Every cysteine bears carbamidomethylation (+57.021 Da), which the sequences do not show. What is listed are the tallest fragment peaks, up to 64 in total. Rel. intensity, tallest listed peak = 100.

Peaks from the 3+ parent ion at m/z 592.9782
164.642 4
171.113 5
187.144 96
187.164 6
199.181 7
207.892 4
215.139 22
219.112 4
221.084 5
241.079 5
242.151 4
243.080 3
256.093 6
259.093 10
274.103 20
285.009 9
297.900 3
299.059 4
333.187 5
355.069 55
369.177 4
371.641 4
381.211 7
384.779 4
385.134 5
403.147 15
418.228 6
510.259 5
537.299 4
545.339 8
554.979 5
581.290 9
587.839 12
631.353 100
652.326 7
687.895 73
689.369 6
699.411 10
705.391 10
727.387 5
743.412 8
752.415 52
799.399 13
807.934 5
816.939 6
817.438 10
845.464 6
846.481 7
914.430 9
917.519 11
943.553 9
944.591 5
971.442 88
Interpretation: SGEEISTRPFQLVTGR
Match confidence: secure
Mass error: -2.2 ppm
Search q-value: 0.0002
Residues the ladder does not order: S1-G2, T7-R8, P9-Q11, L12-V13, T14-R16
Fragment assignments:
164.642 4 ?
171.113 5 ?
187.144 96 ?
187.164 6 ?
199.181 7 ?
207.892 4 ?
215.139 22 ?
219.112 4 ?
221.084 5 ?
241.079 5 ?
242.151 4 int(QL)
243.080 3 ?
256.093 6 b3-H2O
259.093 10 int(EE)
274.103 20 b3
285.009 9 ?
297.900 3 ?
299.059 4 ?
333.187 5 y3
355.069 55 ?
369.177 4 ?
371.641 4 ?
381.211 7 ?
384.779 4 ?
385.134 5 b4-H2O
403.147 15 b4
418.228 6 ?
510.259 5 ?
537.299 4 ?
545.339 8 y5
554.979 5 ?
581.290 9 ?
587.839 12 y10^2
631.353 100 y11^2
652.326 7 ?
687.895 73 y12^2
689.369 6 ?
699.411 10 ?
705.391 10 ?
727.387 5 ?
743.412 8 y13-H2O^2
752.415 52 y13^2
799.399 13 ?
807.934 5 y14-H2O^2
816.939 6 y14^2
817.438 10 y14^2 iso1
845.464 6 ?
846.481 7 ?
914.430 9 ?
917.519 11 y8
943.553 9 ?
944.591 5 ?
971.442 88 ?

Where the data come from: organism=Cricetulus griseus. Sample conditions: strain: CHO-K1 (monoclonal antibody producing); material: cells; medium: SFM-II; treatment: 37 °C (no shift). Enzyme: trypsin. The peptide ions were fragmented by HCD; the mass spectrometer was Orbitrap Eclipse.